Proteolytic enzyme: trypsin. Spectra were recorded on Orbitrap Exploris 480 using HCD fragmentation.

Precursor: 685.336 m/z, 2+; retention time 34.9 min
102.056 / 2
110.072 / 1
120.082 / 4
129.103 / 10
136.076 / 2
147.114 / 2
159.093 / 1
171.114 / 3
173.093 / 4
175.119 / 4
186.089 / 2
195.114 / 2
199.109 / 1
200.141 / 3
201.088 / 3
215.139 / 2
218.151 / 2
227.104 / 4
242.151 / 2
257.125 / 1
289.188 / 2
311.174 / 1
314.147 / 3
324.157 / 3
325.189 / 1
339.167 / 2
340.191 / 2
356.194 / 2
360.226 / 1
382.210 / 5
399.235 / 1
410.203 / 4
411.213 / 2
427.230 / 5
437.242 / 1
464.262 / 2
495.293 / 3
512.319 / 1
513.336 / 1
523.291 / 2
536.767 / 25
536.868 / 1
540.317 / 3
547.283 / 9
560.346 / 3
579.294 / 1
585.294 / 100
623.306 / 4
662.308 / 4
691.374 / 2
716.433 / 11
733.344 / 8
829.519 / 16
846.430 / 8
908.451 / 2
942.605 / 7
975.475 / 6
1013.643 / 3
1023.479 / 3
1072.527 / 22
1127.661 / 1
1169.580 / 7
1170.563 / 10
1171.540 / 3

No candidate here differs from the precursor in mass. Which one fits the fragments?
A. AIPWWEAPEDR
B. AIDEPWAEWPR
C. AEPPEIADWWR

The peptide is AEPPEIADWWR (C).

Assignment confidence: 0.99
Peaks accounted for:
- 102.056: E immonium
- 159.093: W immonium
- 173.093: a2
- 175.119: y1
- 195.114: int. PP
- 199.109: int. EP-CO
- 201.088: b2
- 227.104: int. EP
- 324.157: int. EPP
- 340.191: int. PEI
- 437.242: int. PPEI
- 536.767: y8++
- 547.283: y3
- 585.294: y9++
- 623.306: int. PPEIAD
- 662.308: y4
- 733.344: y5
- 846.430: y6
- 975.475: y7
- 1072.527: y8
- 1169.580: y9
Further peaks fit a co-eluting peptide: LGANAILGVSLAAAK, 2+, precursor 684.92. Ions: y1 147.114, b2 171.114, y2 218.151, b3 242.151, y3 289.188, b4 356.194, y4 360.226, b5 427.230, b6 540.317, y6 560.346, y8 716.433, y9 829.519, y10 942.605, y11 1013.643